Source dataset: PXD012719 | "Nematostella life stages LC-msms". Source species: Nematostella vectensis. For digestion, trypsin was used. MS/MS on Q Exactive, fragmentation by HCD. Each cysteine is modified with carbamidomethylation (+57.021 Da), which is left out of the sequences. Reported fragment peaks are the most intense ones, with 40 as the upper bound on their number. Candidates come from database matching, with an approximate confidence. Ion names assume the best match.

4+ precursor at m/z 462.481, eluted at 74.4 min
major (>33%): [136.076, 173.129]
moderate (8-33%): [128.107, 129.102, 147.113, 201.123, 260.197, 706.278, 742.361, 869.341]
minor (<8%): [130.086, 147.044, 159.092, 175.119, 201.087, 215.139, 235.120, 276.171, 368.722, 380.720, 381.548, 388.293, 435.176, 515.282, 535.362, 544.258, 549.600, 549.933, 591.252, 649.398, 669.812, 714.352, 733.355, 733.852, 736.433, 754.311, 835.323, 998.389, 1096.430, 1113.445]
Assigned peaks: 147.11 y1 +K; 260.20 y2 +L; 388.29 y3 +K; 535.36 y4 +F; 649.40 y5 +N; 742.36 y12²⁺; 549.60 y13³⁺ +Y; 201.12 b2 +SI; 129.10 y1-H2O; 130.09 y1-NH3; 380.72 y6-H2O²⁺; 733.36 y12-H2O²⁺; 733.85 y12-NH3²⁺; 173.13 a2; 276.17 int(FK); 136.08 Y immonium; 549.93 y13³⁺ iso1
Best hit: SIYGDRFDDENFKLK
How sure: 0.99
Modified residues: none | Calculated monoisotopic mass: 1845.8897 Da | Matched intensity: 74% | Bonds covered: 7 of 14 | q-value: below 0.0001 | Protein match: Peptidyl-prolyl cis-trans isomerase (NEMVEDRAFT_v1g215109, A7SNV4) | Position in protein: 109-123 | Protein's organism: Nematostella vectensis | Neutral mass: 1845.895 Da | Residues the ladder does not order: S1-I2, G4-E10